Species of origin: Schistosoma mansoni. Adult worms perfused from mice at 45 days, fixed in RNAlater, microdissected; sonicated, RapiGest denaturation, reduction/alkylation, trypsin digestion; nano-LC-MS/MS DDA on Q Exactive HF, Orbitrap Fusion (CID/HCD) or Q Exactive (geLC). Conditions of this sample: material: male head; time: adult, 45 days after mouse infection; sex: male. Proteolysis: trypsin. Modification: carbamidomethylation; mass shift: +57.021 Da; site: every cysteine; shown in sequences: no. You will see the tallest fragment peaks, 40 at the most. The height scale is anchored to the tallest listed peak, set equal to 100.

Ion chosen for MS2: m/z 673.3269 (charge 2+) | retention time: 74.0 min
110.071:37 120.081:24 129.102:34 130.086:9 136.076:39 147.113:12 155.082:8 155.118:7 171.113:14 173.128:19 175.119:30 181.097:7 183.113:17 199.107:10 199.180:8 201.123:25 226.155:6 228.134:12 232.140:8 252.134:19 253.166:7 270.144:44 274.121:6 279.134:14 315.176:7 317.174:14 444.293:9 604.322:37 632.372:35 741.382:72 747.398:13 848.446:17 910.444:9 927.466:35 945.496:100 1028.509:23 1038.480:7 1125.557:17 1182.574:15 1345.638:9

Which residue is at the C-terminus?
R = arginine.

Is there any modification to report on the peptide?
Modifications to report: none.

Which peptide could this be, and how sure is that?
1. YGPTWHCIVGR, probability 99%

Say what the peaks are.
y6 (741.382) | immonium Y (136.076) | y5 (604.322) | immonium H (110.071) | y7 (927.466) | y1 (175.119) | y8 (1028.509) | y9 (1125.557) | y10 (1182.574) | y4 (444.293) | y7-NH3 (910.444) | precursor (1345.638) | y2 (232.140)